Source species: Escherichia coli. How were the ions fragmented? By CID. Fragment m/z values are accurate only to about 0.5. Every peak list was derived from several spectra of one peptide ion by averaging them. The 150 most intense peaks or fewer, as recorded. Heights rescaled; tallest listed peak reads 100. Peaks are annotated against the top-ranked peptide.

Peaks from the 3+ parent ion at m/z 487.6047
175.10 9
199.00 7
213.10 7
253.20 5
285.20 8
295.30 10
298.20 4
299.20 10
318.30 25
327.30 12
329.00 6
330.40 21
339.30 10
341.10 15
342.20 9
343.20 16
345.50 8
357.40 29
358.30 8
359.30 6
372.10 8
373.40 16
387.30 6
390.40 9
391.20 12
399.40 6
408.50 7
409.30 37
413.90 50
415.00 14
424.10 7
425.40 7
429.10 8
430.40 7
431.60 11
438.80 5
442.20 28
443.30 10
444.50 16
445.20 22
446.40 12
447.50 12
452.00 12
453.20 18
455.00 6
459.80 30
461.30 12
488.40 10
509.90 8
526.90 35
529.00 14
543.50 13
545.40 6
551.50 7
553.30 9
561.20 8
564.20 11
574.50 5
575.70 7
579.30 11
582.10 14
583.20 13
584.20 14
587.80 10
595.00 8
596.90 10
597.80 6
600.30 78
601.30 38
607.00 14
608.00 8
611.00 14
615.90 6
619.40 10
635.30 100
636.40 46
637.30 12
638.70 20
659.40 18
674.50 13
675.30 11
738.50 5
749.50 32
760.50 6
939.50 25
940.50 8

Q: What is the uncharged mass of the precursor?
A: Result 1459.792 Da; calc: (m/z − 1.00728) × 3.

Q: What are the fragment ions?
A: 318.30 (y5^2+) | 357.40 (b7^2+) | 391.20 (y3-18) | 409.30 (y3) | 413.90 (b8^2+) | 431.60 (y7^2+) | 459.80 (y8^2+) | 526.90 (b10^2+) | 600.30 (b6) | 601.30 (b6 isotope) | 635.30 (y5) | 636.40 (y5 isotope) | 638.70 (y11^2+) | 674.50 (y12^2+) | 939.50 (b9) | 940.50 (b9 isotope)

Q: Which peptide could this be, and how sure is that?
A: IADDQGLLLLDFK
ID confidence: very high

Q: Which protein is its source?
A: Uncharacterized protein YjgR (yjgR, P39342), residues 140 to 152.

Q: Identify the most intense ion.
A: That's y5 at m/z 635.30, in other words the last 5 residues (LLDFK), charge 1+.